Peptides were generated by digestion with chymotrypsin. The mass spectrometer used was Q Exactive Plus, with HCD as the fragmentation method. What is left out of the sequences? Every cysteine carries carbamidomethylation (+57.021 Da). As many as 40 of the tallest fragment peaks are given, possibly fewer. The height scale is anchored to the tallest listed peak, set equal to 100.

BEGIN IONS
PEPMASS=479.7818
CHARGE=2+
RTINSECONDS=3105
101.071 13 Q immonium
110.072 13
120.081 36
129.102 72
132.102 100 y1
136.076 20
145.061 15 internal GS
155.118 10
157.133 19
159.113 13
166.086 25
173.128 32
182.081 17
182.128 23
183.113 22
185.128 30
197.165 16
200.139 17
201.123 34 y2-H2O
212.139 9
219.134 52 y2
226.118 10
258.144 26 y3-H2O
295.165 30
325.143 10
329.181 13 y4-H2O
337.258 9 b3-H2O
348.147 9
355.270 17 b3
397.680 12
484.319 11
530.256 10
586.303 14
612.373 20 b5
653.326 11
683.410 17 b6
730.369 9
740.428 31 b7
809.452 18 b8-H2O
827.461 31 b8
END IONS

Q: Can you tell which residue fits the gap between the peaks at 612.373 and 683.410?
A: Measured gap 71.037 versus residue mass 71.037: a match to alanine (A).

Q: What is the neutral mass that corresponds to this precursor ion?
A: Multiplying (m/z − 1.00728) by 2 gives a neutral mass of 957.549 Da.

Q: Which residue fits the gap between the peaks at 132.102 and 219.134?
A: The residue matching the gap of 87.032 is serine (S), residue mass 87.032.

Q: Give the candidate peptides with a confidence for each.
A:
* KLLEQAGSL [very high]